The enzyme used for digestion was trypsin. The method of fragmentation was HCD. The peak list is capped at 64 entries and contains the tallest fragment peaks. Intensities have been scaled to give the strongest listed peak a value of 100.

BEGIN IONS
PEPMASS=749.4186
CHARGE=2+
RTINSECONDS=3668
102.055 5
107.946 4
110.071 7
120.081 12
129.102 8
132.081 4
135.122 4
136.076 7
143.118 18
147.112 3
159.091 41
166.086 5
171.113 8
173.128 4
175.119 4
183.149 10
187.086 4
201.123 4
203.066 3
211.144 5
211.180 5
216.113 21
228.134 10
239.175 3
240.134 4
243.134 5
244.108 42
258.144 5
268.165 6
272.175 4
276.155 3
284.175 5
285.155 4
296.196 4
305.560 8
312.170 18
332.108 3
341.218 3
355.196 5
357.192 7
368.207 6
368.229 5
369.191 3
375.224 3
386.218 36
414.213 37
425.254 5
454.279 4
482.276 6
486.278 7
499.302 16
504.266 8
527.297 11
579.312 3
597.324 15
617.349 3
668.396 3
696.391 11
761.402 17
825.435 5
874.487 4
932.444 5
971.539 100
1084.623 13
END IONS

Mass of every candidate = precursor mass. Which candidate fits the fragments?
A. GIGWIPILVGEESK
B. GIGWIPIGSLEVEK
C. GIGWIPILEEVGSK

Candidate B.

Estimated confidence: confident, 99%
Explained peaks: 147.112 -> y1, 276.155 -> y2, 375.224 -> y3, 504.266 -> y4, 617.349 -> y5, 761.402 -> y7, 874.487 -> y8, 971.539 -> y9, 486.278 -> y9++, 1084.623 -> y10, 171.113 -> b2, 228.134 -> b3, 414.213 -> b4, 527.297 -> b5, 129.102 -> y1-H2O, 258.144 -> y2-H2O, 143.118 -> a2, 386.218 -> a4, 499.302 -> a5, 173.128 -> int SL-CO, 183.149 -> int IP-CO, 201.123 -> int SL, 211.144 -> int IP, 216.113 -> int GW-CO, 243.134 -> int LE, 244.108 -> int GW, 268.165 -> int PIG, 355.196 -> int PIGS, 357.192 -> int IGW, 597.324 -> int PIGSLE, 102.055 -> imm. E, 159.091 -> imm. W